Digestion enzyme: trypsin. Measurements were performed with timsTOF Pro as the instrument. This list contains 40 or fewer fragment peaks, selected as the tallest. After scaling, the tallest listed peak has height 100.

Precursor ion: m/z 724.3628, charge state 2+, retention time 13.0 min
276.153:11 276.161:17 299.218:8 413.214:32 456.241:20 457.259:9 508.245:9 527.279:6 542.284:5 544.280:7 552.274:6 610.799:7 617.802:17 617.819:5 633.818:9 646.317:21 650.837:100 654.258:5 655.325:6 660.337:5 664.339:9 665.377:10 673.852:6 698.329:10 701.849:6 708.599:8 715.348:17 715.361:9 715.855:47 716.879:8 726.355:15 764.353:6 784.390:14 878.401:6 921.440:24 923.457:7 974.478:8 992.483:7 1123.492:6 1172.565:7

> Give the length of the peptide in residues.
Number of residues: 12.

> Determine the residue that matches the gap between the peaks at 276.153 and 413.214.
The interval measures 137.061 and matches histidine (H), residue mass 137.059.

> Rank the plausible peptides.
[+57.0215]-VGLEAHEEIHKE
How sure: 0.85

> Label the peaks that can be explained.
276.153,y2+
413.214,y3+
456.241,b4+
527.279,b5+
617.802,y10++
646.317,y11++
650.837,b11++
664.339,b6+
715.361,p-H2O++
715.855,p-NH3++
784.390,y6+
921.440,y7+
974.478,y8-H2O+
992.483,y8+
1172.565,b10+

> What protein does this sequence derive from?
Protein S100-A8 (S100A8, P28782), residues 78 to 89.